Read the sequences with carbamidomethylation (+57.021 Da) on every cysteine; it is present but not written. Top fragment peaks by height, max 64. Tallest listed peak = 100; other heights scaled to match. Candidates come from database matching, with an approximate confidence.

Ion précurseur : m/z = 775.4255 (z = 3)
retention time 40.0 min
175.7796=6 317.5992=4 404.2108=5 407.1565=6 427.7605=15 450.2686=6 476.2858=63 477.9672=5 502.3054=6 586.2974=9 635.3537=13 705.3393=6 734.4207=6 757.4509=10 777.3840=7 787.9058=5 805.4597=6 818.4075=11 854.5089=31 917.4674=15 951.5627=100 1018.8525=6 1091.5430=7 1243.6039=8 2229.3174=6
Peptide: YAGDLGQIVAGSGALPPALAGQVAK
Posterior probability: 0.90
Mods: none
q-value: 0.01
Measured neutral mass: 2323.255 Da
Residues the ladder does not order: Y1-D4, L5-I8, A10-L15, A18-A20, G21-K25
Fragment ions:
175.7796=6(unknown) 317.5992=4(unknown) 404.2108=5(unknown) 407.1565=6(b4) 427.7605=15(y9^2+) 450.2686=6(internal PPALA) 476.2858=63(y10^2+) 477.9672=5(unknown) 502.3054=6(y5) 586.2974=9(unknown) 635.3537=13(unknown) 705.3393=6(unknown) 734.4207=6(unknown) 757.4509=10(y8) 777.3840=7(unknown) 787.9058=5(unknown) 805.4597=6(unknown) 818.4075=11(b8) 854.5089=31(y9) 917.4674=15(b9) 951.5627=100(y10) 1018.8525=6(unknown) 1091.5430=7(unknown) 1243.6039=8(b14-NH3) 2229.3174=6(unknown)

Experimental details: Protease for the digest: trypsin. Instrument used: Orbitrap Exploris 240. Fragmentation used: HCD.